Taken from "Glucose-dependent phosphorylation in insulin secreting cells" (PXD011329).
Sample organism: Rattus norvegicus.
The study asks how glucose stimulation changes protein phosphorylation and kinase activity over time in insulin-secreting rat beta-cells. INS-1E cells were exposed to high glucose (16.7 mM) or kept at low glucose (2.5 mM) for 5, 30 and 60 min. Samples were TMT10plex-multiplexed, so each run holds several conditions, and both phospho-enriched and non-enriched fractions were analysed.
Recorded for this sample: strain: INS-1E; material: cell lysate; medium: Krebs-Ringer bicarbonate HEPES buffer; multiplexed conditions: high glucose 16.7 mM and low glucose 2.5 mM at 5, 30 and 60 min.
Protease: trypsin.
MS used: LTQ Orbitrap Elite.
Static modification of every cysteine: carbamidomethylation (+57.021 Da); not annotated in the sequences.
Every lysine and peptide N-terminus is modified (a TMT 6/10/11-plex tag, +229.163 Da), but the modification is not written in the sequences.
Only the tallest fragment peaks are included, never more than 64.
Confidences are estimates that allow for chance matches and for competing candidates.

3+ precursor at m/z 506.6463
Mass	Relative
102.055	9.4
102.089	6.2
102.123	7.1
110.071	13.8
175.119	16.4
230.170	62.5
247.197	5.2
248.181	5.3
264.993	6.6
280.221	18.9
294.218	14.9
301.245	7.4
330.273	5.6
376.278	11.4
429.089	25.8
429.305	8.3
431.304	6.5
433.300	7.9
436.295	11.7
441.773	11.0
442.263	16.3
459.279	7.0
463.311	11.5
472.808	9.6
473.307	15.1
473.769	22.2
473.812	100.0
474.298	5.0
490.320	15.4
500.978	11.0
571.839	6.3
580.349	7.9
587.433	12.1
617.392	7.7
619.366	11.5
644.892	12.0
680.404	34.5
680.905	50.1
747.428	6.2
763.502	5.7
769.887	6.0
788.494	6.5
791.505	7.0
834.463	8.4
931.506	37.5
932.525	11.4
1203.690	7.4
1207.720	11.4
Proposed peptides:
#1 KPSQEGGK, very high
Mods: only the fixed ones
Molecular formula: C58[13C]12H119N14[15N]3O19
Precursor mass error: -0.7 ppm
Intensity explained: 31%
Bonds covered: 7 of 7
Species: Rattus norvegicus
Peak annotations: 102.055 (Imm-E) | 230.170 (whole tag) | 294.218 (b1^2) | 376.278 (y1) | 433.300 (y2) | 441.773 (b4-NH3^2) | 490.320 (y3) | 500.978 (precursor-NH3^3) | 571.839 (b7^2) | 587.433 (b1) | 619.366 (y4) | 747.428 (y5) | 834.463 (y6) | 931.506 (y7)